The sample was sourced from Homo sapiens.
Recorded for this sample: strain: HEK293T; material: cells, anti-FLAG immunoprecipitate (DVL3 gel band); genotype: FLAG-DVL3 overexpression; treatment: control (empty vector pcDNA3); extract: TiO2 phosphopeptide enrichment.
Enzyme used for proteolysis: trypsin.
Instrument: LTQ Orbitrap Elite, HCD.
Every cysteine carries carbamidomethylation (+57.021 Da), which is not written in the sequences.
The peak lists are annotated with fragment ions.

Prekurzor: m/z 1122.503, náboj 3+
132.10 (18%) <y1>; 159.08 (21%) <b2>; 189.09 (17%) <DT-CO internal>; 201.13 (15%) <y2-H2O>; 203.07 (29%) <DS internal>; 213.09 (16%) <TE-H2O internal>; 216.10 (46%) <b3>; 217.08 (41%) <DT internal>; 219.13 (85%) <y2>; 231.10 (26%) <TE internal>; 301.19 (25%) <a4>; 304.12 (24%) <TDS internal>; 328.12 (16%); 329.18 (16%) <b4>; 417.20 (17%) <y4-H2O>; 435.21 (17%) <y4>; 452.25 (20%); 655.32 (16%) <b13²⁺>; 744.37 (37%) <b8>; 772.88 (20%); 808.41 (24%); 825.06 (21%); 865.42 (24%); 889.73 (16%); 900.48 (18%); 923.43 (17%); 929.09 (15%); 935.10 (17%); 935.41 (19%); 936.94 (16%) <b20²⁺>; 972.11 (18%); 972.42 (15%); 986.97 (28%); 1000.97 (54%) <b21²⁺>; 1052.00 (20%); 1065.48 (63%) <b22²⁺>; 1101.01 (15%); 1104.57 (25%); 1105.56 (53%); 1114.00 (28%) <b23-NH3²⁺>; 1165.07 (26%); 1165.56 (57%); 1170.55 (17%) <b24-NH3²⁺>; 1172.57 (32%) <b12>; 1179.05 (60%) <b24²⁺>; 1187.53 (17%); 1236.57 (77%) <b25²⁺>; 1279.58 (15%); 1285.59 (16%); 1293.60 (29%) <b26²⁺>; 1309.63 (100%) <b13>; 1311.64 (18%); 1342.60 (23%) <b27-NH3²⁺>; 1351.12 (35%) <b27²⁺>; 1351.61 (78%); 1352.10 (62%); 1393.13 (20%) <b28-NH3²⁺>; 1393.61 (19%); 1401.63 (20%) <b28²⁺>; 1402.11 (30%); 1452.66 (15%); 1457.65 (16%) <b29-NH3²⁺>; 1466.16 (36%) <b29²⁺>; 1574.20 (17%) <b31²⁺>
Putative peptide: TGGIGDSRPPSFHPHAGGGSQENLDNDTETDSL [99%]
PTMs: none; Intensity explained: 60%; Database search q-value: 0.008; Protein: Segment polarity protein dishevelled homolog DVL-3 (DVL3, Q92997); Position in protein: 106-138; Peptide ends: one end was not made by the enzyme; Order taken from the database: T1-G2, G5-R8, P9-F12, P14-S20, N23-L24, T30-D31